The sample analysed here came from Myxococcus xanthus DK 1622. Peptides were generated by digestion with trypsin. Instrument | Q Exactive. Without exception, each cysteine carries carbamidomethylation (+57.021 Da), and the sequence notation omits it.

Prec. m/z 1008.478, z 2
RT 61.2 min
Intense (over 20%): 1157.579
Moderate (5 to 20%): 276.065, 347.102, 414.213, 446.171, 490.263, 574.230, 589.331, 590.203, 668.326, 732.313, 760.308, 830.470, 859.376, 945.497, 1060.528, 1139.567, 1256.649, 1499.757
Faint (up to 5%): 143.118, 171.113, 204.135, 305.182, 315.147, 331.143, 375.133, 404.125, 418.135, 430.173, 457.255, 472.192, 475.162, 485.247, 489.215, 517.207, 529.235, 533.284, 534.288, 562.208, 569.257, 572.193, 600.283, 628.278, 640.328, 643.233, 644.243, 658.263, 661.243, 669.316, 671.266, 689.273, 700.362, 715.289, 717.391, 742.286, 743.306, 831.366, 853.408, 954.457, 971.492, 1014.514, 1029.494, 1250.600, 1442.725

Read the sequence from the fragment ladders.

The precursor is at m/z 1008.478, its charge is 2+, and its neutral mass is 2014.941 Da.

y series, reading in from the C-terminus, initial value water plus a proton (19.018):
y2 204.135: +185.117 = maybe G + K; order not shown
y3 305.182: +101.047 = T
y5 490.263: +185.081 = maybe A + N, or G + Q; order not shown
y6 589.331: +99.068 = V
y7 717.391: +128.060 = Q
y8 830.470: +113.079 = L/I
y9 945.497: +115.027 = D
y10 1060.528: +115.031 = tentatively D
y11 1157.579: +97.051 = P
y12 1256.649: +99.070 = V
y13 1442.725: +186.076 = W
y14 1499.757: +57.032 = G
Beyond the last y ion, up to the whole peptide (MH+): 516.19 = an unassigned stretch

b-ion ladder, read starting at the N-terminus, from a single proton (1.007):
b2 171.113: +170.106 = maybe A + V, or G + L/I; order not shown
b3 331.143: +160.030 = C(+57.02)
b4 446.171: +115.028 = D
b5 517.207: +71.036 = A
b6 574.230: +57.023 = G
b7 760.308: +186.078 = W
b8 859.376: +99.068 = V

Sequence with mass gaps: <170.106>CDAGWVP<115.031>DLQV<185.081>T<185.117>. Leu and Ile weigh the same, so both are written L.

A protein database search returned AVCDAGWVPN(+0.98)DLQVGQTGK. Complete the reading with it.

- AV: calculated 170.106, observed 170.106
- N(+0.98): calculated 115.027, observed 115.031
- GQ: calculated 185.080, observed 185.081
- GK: calculated 185.116, observed 185.117
Peptide mass: 2014.942 Da (calculated).

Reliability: very high
Fragment annotation:
mz,ion
204.135,y(2)
305.182,y(3)
490.263,y(5)
589.331,y(6)
717.391,y(7)
830.470,y(8)
945.497,y(9)
1060.528,y(10)
1157.579,y(11)
1256.649,y(12)
1442.725,y(13)
1499.757,y(14)
171.113,b(2)
331.143,b(3)
446.171,b(4)
517.207,b(5)
574.230,b(6)
760.308,b(7)
859.376,b(8)
700.362,y(7)-NH3
1139.567,y(11)-H2O
143.118,a(2)
489.215,a(5)
732.313,a(7)
276.065,internal-CD
315.147,internal-AGW
347.102,internal-CDA
375.133,internal-VCD
404.125,internal-CDAG
414.213,internal-AGWV
430.173,internal-DAGW
569.257,internal-PN(+0.98)DLQ
668.326,internal-PN(+0.98)DLQV